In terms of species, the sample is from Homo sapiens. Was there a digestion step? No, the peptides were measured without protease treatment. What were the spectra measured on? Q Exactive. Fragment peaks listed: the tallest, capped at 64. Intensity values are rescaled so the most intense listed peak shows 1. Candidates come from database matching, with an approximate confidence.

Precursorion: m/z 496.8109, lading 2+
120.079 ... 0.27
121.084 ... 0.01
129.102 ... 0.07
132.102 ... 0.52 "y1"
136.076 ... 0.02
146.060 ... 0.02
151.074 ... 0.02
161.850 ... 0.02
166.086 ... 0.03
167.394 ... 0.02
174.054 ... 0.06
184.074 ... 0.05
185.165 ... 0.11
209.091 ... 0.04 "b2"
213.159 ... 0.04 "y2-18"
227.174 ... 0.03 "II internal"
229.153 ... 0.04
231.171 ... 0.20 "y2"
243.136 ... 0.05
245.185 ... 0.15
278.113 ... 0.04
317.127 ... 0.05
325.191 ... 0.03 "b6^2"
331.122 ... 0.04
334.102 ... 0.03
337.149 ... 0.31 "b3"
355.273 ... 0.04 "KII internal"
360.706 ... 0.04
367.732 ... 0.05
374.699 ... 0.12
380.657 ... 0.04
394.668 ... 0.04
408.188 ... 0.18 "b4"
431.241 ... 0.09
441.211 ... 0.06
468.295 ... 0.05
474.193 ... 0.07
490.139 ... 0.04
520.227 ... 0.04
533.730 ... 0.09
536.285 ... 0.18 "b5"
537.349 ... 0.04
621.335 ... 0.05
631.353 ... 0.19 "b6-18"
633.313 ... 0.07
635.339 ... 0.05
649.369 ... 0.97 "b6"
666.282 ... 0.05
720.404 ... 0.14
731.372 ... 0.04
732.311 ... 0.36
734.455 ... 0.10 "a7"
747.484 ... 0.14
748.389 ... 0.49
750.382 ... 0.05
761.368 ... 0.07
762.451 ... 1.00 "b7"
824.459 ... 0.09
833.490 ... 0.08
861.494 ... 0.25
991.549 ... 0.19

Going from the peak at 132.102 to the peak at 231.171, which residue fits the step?
Subtraction gives 99.069, which matches the residue mass of valine (V) (99.068).

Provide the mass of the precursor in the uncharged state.
A neutral mass of 991.607 Da follows from (m/z − 1.00728) × 2.

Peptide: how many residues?
9 amino acid residues.

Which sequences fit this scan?
[Gln->pyro-Glu]-QPQAKIIVL (0.99)

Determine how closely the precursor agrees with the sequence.
Calc. m/z 496.8106, error +0.6 ppm.

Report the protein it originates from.
Platelet-activating factor acetylhydrolase IB subunit alpha2 (PAFAH1B2, P68402), residues 129 to 137.

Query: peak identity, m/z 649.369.
m/z 649.369: b6, the first 6 residues (QPQAKI), charge 1+.